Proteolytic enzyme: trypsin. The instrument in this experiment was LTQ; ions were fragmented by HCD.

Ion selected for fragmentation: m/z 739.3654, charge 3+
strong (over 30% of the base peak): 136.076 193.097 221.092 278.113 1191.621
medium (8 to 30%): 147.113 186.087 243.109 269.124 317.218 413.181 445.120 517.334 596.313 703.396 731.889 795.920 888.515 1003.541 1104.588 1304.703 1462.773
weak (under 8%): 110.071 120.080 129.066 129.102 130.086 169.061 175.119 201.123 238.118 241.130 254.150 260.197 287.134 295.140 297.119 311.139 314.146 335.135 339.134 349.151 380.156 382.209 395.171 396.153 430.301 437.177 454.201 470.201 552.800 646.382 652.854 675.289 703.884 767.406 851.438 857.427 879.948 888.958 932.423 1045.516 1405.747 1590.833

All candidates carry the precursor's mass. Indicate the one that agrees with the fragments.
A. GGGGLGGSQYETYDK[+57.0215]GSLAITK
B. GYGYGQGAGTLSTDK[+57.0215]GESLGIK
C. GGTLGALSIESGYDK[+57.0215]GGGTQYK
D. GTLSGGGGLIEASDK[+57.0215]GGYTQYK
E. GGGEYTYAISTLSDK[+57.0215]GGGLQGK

B = GYGYGQGAGTLSTDK[+57.0215]GESLGIK. A count of matched b and y ions gives 1 for A, 23 for B, 2 for C, 1 for D and 3 for E.

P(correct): 0.90
Annotation:
- int. GA, 129.066
- y1-H2O, 129.102
- y1-NH3, 130.086
- imm(Y), 136.076
- y1, 147.113
- int. GQ, 186.087
- a2, 193.097
- int. LS, 201.123
- b2, 221.092
- int. GQG, 243.109
- y2, 260.197
- b3, 278.113
- int. GAGT, 287.134
- int. GQGA, 314.146
- y3, 317.218
- int. YGQ, 349.151
- y4, 430.301
- y5, 517.334
- y10 2+, 552.800
- y11 2+, 596.313
- y6, 646.382
- y12 2+, 652.854
- y7, 703.396
- y14 2+, 731.889
- y15 2+, 767.406
- y16 2+, 795.920
- y17-NH3 2+, 851.438
- y18-NH3 2+, 879.948
- y8, 888.515
- y9, 1003.541
- y10, 1104.588
- y11, 1191.621
- y12, 1304.703
- y13, 1405.747
- y14, 1462.773
- y16, 1590.833